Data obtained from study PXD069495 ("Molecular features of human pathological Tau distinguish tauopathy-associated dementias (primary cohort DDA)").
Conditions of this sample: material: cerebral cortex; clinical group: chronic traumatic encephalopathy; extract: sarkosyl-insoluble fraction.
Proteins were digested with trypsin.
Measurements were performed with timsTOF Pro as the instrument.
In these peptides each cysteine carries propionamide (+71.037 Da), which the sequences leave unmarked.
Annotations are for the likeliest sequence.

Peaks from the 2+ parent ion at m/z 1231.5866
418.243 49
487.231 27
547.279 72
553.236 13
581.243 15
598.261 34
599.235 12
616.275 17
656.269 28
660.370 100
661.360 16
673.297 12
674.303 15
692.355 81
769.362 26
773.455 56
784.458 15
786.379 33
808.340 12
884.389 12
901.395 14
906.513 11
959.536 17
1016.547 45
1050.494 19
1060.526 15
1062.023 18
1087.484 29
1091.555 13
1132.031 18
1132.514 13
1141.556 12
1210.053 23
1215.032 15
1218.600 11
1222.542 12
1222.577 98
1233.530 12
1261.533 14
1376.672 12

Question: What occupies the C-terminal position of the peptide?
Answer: That is arginine (R).

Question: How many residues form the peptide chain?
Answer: Peptide length = 21 residues.

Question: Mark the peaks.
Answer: 418.243 is y4, 547.279 is y5 +E, 660.370 is y6 +L, 773.455 is y7 +L, 959.536 is y8 +W, 1016.547 is y9 +G, 1132.031 is y19^2+, 487.231 is b4, 616.275 is b5 +E, 673.297 is b6 +G, 786.379 is b7 +L, 901.395 is b8 +D, 1087.484 is b9 +W, 1261.533 is b10 +C, 598.261 is b5-18, 656.269 is b6-17, 769.362 is b7-17, 884.389 is b8-17, 1222.577 is p-18^2+

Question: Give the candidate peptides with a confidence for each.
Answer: QAWTEGLDWCNAGWLLEGSVR (prob. 99%)

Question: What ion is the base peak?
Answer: Peak m/z 660.370 -> y6: the last 6 residues (LEGSVR), charge 1+.